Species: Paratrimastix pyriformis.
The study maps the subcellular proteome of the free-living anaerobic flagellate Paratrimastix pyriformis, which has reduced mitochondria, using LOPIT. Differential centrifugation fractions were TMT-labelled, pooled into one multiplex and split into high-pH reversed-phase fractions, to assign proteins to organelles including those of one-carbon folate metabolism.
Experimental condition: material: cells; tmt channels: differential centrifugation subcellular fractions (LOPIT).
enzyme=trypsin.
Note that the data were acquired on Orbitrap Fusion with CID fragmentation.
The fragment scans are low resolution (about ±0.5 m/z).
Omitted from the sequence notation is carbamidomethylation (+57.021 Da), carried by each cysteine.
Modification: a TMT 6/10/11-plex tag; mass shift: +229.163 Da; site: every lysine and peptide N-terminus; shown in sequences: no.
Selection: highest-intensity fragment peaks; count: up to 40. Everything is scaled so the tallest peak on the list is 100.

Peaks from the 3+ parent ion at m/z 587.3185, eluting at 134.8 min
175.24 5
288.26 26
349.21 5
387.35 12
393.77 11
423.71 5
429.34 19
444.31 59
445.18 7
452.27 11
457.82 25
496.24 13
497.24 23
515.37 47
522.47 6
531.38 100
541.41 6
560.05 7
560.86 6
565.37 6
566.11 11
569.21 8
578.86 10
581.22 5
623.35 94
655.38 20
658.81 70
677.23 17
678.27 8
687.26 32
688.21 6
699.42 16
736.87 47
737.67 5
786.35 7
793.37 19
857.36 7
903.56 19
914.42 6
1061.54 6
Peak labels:
y1	175.24
y2	288.26
y3	387.35
b5++	393.77
y8++	423.71
b6++	429.34
y4	444.31
y4 iso1	445.18
y9++	452.27
b7++	457.82
y5	515.37
b8-H2O++	522.47
b8++	531.38
b3	541.41
b9-H2O++	578.86
b10++	623.35
b4	655.38
b11++	658.81
b12++	687.26
y7	699.42
b13++	736.87
b5	786.35
b14++	793.37
b6	857.36
y9	903.56
b7	914.42
b8	1061.54
Matches:
#1 DPVNMAGM(ox)LAAGVLR: very high, 99%
Mods: oxidation on M8
Chemical formula: C72[13C]4H131N20[15N]O22S2
Explained intensity: 85%
Bond coverage: 11 of 14
Protein: Coenzyme A disulfide reductase (PAPYR_10563, A0ABQ8U5N0)
Residues: 498-512
Neutral mass: 1758.934 Da